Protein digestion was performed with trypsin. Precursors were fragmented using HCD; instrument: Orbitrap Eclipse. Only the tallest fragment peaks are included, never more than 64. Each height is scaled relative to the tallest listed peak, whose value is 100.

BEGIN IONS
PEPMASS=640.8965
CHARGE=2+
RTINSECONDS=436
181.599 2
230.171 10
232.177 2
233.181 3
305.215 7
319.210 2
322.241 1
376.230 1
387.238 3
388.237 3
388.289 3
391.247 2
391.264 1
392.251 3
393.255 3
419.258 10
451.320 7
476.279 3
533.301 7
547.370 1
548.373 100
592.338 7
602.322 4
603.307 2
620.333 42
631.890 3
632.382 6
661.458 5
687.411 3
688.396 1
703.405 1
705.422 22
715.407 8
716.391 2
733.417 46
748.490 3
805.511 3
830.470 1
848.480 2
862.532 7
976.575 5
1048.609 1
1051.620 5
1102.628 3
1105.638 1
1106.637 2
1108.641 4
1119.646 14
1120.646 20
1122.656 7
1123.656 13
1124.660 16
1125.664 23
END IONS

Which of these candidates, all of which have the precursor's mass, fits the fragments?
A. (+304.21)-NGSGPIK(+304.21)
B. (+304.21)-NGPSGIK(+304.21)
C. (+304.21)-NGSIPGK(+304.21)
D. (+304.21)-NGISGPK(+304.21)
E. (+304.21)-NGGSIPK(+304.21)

Answer: E
Matching the b and y ions to the spectrum gives 8 for A, 6 for B, 6 for C, 8 for D and 12 for E.

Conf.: near certain, 99%
Fragment assignments:
305.215,intact tag
391.264,a1
419.258,b1
451.320,y1
476.279,b2
533.301,b3
548.373,y2
592.338,a4
602.322,b4-H2O
603.307,b4-NH3
620.333,b4
631.890,precursor-H2O^2+
632.382,precursor-NH3^2+
661.458,y3
705.422,a5
715.407,b5-H2O
716.391,b5-NH3
733.417,b5
748.490,y4
805.511,y5
830.470,b6
862.532,y6